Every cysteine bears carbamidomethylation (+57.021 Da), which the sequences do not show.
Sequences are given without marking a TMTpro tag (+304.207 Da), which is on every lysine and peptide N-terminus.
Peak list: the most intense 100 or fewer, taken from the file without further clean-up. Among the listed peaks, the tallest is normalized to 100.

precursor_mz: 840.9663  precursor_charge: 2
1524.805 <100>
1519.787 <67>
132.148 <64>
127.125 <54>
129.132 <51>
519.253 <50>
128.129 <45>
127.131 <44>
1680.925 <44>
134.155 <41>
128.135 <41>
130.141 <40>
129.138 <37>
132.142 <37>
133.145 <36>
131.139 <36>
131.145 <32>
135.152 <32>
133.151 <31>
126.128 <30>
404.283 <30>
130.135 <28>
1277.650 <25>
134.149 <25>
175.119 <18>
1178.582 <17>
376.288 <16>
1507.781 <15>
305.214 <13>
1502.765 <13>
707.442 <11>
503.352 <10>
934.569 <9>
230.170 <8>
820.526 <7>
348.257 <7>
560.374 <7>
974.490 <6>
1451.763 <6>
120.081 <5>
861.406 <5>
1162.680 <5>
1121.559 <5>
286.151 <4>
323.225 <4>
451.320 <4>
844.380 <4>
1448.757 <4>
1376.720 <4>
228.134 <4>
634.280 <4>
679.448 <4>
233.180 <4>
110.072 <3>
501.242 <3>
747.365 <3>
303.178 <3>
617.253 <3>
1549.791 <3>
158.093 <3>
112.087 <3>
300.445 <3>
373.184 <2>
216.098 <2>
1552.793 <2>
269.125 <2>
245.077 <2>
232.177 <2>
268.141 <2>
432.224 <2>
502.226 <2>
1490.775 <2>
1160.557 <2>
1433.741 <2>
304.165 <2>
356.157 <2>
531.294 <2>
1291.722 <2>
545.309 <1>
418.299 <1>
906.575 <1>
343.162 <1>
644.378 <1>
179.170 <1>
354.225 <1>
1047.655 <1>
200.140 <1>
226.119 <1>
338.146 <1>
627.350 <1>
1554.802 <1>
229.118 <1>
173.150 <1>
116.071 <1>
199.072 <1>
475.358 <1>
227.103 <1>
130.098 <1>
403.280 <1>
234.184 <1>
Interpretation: VVGFLNIDESQR
Estimated confidence: 99%
Modified residues: only the fixed ones | Theoretical neutral mass: 1679.9167 Da | Precursor error: +0.8 ppm | Matched intensity: 79% | Cleavages seen: 11 of 11 | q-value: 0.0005 | Protein match: Rho GTPase-activating protein 1 (ARHGAP1, Q07960) | Taxon: Homo sapiens | Measured neutral mass: 1679.918 Da | Peptide ends: one end was not made by the enzyme | Order not shown by the fragments: none
Fragment assignments: 132.148 [tag reporter] | 127.125 [tag reporter] | 129.132 [tag reporter] | 519.253 [y4] | 128.129 [tag reporter] | 127.131 [tag reporter] | 1680.925 [p] | 134.155 [tag reporter] | 128.135 [tag reporter] | 130.141 [tag reporter] | 129.138 [tag reporter] | 132.142 [tag reporter] | 133.145 [tag reporter] | 131.139 [tag reporter] | 131.145 [tag reporter] | 135.152 [tag reporter] | 133.151 [tag reporter] | 126.128 [tag reporter] | 404.283 [b1] | 130.135 [tag reporter] | 1277.650 [y11] | 134.149 [tag reporter] | 175.119 [y1] | 1178.582 [y10] | 376.288 [a1] | 305.214 [tag ion] | 707.442 [b4] | 503.352 [b2] | 934.569 [b6] | 820.526 [b5] | 560.374 [b3] | 974.490 [y8] | 120.081 [F immonium] | 861.406 [y7] | 1162.680 [b8] | 1121.559 [y9] | 286.151 [y2-NH3] | 844.380 [y7-NH3] | 228.134 [LN internal] | 634.280 [y5] | 679.448 [a4] | 501.242 [y4-H2O] | 747.365 [y6] | 303.178 [y2] | 617.253 [y5-NH3] | 158.093 [y1-NH3] | 112.087 [R-NH3 immonium] | 373.184 [y3-NH3] | 216.098 [SQ internal] | 245.077 [DE internal] | 432.224 [GFLN internal] | 502.226 [y4-NH3] | 304.165 [VGF internal] | 1291.722 [b9] | 906.575 [a6] | 343.162 [NID internal] | 1047.655 [b7] | 200.140 [LN-CO internal] | 229.118 [ID internal] | 475.358 [a2]

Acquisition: organism=Homo sapiens. Cleaved with trypsin. Instrument for these spectra: Q Exactive HF-X. These are deconvoluted peaks, so an ion of higher charge, the precursor included, can appear at its 1+ m/z.